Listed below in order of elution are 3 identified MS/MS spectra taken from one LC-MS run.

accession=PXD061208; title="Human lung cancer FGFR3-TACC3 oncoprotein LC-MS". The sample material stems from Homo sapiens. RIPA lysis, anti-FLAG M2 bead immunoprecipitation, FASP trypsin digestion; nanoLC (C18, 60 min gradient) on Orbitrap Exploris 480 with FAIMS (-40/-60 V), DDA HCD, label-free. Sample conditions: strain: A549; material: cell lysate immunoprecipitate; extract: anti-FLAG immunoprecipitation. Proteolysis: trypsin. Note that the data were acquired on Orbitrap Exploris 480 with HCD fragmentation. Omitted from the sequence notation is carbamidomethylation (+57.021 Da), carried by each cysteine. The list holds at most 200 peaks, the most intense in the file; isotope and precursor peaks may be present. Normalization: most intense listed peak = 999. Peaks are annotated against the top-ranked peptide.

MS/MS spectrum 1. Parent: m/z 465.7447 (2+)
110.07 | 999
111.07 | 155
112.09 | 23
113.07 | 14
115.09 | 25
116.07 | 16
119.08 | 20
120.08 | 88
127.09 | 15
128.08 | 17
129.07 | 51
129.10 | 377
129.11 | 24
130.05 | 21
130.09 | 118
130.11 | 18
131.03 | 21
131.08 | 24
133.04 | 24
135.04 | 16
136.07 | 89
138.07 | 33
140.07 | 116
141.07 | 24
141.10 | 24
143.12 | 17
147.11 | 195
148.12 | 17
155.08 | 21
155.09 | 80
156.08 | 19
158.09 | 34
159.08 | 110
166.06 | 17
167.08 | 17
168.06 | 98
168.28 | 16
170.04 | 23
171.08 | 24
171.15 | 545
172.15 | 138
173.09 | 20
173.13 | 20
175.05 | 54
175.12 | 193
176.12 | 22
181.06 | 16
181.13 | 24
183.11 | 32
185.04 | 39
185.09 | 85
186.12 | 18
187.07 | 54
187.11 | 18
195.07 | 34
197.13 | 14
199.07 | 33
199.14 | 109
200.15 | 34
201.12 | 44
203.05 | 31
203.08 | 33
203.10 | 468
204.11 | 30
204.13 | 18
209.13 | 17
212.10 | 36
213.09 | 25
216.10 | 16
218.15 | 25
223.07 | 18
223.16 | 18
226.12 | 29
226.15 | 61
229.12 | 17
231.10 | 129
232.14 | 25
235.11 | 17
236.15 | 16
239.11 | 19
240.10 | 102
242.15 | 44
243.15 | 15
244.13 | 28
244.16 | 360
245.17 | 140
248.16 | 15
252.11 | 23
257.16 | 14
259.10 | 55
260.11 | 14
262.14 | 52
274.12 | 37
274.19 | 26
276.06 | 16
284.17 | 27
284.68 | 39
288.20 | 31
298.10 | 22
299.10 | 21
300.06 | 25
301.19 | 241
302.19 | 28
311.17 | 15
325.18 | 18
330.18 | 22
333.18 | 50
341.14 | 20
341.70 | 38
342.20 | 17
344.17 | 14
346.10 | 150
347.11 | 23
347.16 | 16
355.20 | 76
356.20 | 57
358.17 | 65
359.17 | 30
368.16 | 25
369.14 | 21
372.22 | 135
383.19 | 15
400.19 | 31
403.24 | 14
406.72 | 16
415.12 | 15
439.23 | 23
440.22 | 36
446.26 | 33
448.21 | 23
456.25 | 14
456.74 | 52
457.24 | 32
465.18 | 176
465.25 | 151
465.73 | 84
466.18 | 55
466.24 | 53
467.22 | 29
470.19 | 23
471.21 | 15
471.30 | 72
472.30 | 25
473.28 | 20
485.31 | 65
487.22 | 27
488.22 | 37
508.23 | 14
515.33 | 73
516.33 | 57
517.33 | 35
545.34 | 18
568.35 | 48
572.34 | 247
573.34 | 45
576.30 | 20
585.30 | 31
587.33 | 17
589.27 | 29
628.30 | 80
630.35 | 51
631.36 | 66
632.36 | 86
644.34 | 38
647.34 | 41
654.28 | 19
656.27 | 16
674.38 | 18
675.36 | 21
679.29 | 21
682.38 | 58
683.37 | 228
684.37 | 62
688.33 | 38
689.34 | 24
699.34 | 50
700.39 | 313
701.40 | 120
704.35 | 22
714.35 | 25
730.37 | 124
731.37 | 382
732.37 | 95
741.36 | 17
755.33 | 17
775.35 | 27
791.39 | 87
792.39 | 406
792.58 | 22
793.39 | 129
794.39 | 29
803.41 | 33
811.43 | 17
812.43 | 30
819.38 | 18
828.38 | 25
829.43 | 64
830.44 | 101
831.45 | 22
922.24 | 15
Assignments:
y1-H2O	129.10
y1-NH3	130.09
y1	147.11
y1 13C	148.12
a2	203.10
a2 13C	204.11
b2-H2O	213.09
AGP internal	226.12
y2-H2O	226.15
b2	231.10
LAG internal	242.15
y2	244.16
y2 13C	245.17
y3	301.19
y3 13C	302.19
b3-H2O	341.14
y7-H2O++	341.70
y7-H2O++ 13C	342.20
y4-NH3	355.20
y4	372.22
precursor-H2O++	456.74
precursor-H2O++ 13C	457.24
y5	485.31
y6	572.34
y6 13C	573.34
y7-H2O	682.38
y7-NH3	683.37
y7-NH3 13C	684.37
y7	700.39
y7 13C	701.40
y8-H2O	811.43
y8	829.43
Rank 1: TEQSLAGPK 99%
Mods: none | Formula: C39H67N11O15 | Theoretical neutral mass: 929.4818 Da | Bonds covered: 8 of 8 | Source protein: Homeobox protein Hox-C10 (HOXC10, Q9NYD6) | Protein positions: 216-224
Likely co-fragmented peptide: RNEIDAEPPAKR, 3+, precursor 465.91. Ions: y1 175.12, y4 471.30, y5 568.35, b5 628.30, b6 699.34, b7 828.38

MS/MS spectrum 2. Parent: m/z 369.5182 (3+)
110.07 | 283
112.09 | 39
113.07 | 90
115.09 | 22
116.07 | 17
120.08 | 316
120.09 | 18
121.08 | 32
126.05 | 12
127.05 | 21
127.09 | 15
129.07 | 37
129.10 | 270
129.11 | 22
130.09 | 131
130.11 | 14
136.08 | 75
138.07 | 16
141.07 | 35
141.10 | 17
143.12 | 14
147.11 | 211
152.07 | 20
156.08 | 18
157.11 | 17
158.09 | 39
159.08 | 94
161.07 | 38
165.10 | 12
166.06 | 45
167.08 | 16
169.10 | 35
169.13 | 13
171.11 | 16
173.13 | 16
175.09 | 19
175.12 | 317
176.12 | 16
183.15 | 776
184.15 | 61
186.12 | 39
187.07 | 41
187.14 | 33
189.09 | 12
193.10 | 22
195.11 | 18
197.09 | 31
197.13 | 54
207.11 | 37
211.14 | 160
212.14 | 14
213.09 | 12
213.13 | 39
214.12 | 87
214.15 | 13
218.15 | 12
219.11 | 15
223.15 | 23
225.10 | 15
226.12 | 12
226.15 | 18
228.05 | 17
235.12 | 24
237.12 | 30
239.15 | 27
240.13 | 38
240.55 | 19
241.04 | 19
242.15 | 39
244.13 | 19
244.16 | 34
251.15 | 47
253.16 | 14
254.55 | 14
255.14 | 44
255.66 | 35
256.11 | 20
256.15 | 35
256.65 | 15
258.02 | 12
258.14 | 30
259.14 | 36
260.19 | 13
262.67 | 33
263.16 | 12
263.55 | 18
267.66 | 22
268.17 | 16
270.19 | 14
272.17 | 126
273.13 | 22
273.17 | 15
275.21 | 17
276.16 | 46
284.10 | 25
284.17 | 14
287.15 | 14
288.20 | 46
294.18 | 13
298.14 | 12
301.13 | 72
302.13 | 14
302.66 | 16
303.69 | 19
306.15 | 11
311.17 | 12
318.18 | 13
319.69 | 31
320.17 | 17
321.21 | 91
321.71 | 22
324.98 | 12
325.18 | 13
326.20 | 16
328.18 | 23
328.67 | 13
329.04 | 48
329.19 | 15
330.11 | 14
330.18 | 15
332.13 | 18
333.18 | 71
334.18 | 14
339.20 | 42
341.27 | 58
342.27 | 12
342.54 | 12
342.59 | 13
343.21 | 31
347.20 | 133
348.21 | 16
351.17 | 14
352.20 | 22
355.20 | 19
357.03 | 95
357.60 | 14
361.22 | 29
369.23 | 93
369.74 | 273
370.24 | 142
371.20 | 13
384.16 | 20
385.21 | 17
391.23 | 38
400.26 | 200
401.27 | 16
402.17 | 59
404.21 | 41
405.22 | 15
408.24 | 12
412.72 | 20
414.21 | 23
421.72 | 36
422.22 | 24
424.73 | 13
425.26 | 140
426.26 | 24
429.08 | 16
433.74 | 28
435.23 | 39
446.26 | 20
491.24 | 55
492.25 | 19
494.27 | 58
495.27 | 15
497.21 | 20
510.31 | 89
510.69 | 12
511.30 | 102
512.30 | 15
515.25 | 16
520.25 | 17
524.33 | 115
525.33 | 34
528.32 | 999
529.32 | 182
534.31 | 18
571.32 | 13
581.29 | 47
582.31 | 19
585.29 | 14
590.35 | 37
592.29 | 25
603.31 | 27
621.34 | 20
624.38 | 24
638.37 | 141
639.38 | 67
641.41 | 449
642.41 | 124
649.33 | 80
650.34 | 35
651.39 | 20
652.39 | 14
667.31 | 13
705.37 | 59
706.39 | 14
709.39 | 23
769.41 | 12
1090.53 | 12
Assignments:
immonium H	110.07
y1-H2O	129.10
y1-NH3	130.09
y1-H2O 13C	130.11
immonium Y	136.08
y1	147.11
a2	237.12
y2-H2O	258.14
y3	333.18
y3 13C	334.18
b3-H2O	384.16
b3	402.17
y4	404.21
y4 13C	405.22
y8-H2O++	412.72
y8++	421.72
y8++ 13C	422.22
y5	491.24
y5 13C	492.25
b4	515.25
y6	592.29
y7	705.37
Rank 1: TYHLTSAGEK 90%
Mods: none | Formula: C48H75N13O17 | Theoretical neutral mass: 1105.5404 Da | Bonds covered: 7 of 9 | Source protein: U11/U12 small nuclear ribonucleoprotein 25 kDa protein (SNRNP25, Q9BV90) | Protein positions: 95-104

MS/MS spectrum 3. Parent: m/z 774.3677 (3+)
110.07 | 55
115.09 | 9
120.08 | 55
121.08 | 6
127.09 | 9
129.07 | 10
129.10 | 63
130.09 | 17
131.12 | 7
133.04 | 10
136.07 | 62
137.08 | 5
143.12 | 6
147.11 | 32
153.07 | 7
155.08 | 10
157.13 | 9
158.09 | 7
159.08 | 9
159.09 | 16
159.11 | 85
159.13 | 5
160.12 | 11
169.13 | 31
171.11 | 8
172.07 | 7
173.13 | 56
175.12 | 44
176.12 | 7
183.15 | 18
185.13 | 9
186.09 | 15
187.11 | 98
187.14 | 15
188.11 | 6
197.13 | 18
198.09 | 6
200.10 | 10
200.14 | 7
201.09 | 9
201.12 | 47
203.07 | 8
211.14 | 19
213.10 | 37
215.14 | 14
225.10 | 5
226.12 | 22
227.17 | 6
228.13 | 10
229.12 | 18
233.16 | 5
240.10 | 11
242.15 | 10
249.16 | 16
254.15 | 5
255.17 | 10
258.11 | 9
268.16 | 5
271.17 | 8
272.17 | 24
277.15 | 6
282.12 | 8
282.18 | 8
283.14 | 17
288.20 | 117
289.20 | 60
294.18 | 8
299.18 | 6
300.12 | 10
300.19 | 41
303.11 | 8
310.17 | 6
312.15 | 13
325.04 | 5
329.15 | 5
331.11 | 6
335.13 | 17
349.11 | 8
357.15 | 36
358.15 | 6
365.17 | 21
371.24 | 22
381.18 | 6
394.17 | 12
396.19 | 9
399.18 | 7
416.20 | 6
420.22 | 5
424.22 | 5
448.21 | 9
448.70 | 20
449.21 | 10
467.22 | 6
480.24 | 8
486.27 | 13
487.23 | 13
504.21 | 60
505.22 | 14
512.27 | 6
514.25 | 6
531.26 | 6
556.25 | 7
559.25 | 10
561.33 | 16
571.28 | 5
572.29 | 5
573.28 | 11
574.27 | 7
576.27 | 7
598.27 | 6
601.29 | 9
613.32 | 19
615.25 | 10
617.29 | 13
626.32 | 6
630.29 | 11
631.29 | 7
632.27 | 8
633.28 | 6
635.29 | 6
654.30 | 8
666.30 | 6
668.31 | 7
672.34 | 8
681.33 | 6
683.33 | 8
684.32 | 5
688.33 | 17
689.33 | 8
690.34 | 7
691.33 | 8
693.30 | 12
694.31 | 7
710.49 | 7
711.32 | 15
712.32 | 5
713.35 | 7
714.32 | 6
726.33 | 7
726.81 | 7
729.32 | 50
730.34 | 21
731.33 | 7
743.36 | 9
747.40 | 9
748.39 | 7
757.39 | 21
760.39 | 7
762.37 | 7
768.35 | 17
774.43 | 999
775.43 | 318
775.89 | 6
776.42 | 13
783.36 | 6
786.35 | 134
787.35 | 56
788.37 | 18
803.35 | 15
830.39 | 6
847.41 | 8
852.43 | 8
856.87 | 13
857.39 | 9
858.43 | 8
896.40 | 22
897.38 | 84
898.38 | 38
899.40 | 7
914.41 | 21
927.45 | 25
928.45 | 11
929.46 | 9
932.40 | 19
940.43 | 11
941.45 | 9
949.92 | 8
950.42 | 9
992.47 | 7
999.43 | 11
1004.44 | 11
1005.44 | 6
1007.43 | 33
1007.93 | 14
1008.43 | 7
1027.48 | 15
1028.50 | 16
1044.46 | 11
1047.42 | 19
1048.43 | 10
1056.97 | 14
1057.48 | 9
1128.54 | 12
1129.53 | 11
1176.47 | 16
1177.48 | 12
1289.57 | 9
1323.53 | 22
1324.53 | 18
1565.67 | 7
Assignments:
immonium H	110.07
immonium F	120.08
immonium F 13C	121.08
GP-CO internal	127.09
GA internal	129.07
immonium C(cam)	133.04
immonium Y	136.07
immonium Y 13C	137.08
LG-CO internal	143.12
GP internal	155.08
QG-CO internal	158.09
AS internal	159.08
a2	159.11
a2 13C	160.12
LG internal	171.11
GN internal	172.07
QG internal	186.09
b2	187.11
TL-CO internal	187.14
b2 13C	188.11
TL-H2O internal	197.13
GAA internal	200.10
NL-CO internal	200.14
y2	213.10
TL internal	215.14
SH internal	225.10
PQ internal	226.12
NL internal	228.13
LQ internal	242.15
LY-CO internal	249.16
LY internal	277.15
y3-H2O	282.12
b3-H2O	282.18
QGP internal	283.14
y3	300.12
b3	300.19
SCT-H2O internal	331.11
YGN internal	335.13
SCT internal	349.11
y4	357.15
y4 13C	358.15
y7++	365.17
y9-H2O++	448.70
y9-H2O++ 13C	449.21
y5	504.21
y10++	514.25
y11-NH3++	556.25
y6-NH3	615.25
b6-NH3	617.29
y6	632.27
y6 13C	633.28
y7-H2O	711.32
y7-H2O 13C	712.32
y7	729.32
b7	747.40
y8-H2O	768.35
y8	786.35
y8 13C	787.35
b9-NH3	858.43
y9-H2O	896.40
y9-NH3	897.38
y9-NH3 13C	898.38
y9	914.41
y10	1027.48
y11	1128.54
Rank 1: SVLYGNLGAASCTLQGPQFGSHG 99%
Mods: only the fixed ones | Formula: C100H153N29O33S | Theoretical neutral mass: 2320.0906 Da | Bonds covered: 13 of 22 | Source protein: tRNA pseudouridine synthase-like 1 (PUSL1, Q8N0Z8) | Protein positions: 281-303
Likely co-fragmented peptide: LPVDSVFNKFEDEDSDDVPR, 3+, precursor 775.02. Ions: y1 175.12, b2 211.14, y2 272.17, b5 512.27, y6 688.33, y7 803.35, y11 1323.53, y13 1565.67